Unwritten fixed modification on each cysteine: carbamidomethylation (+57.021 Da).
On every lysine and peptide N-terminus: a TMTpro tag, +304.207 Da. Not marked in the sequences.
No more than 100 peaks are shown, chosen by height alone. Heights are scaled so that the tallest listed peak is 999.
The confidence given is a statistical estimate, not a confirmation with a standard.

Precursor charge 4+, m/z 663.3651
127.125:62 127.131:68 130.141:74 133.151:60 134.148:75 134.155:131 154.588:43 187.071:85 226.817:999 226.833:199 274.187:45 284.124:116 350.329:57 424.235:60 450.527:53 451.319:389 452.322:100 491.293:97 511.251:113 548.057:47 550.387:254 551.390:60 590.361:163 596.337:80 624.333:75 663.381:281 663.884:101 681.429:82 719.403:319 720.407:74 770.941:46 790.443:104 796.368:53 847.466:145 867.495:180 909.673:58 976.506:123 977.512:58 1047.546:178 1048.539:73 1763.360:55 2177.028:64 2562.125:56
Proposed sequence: WVEAGEAPADINLLGEMVK, probability 0.99
Modified residues: only the fixed ones
Error: -0.8 ppm
Intensity explained: 57%
Bond coverage: 11 of 18
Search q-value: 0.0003
Measured neutral mass: 2649.431 Da
Ion assignments: y1 at 451.319 | y2 at 550.387 | y3 at 681.429 | y5 at 867.495 | b1 at 491.293 | b2 at 590.361 | b3 at 719.403 | b4 at 790.443 | b5 at 847.466 | b6 at 976.506 | b7 at 1047.546 | internal GE at 187.071 | internal PAD at 284.124 | internal PADIN at 511.251 | internal PADINL at 624.333 | reporter at 127.125 | reporter at 127.131 | reporter at 130.141 | reporter at 133.151 | reporter at 134.148 | reporter at 134.155 | y1 13C at 452.322 | y2 13C at 551.390 | b3 13C at 720.407 | b6 13C at 977.512

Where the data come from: Enzyme: trypsin. Data were collected on Orbitrap Fusion Lumos.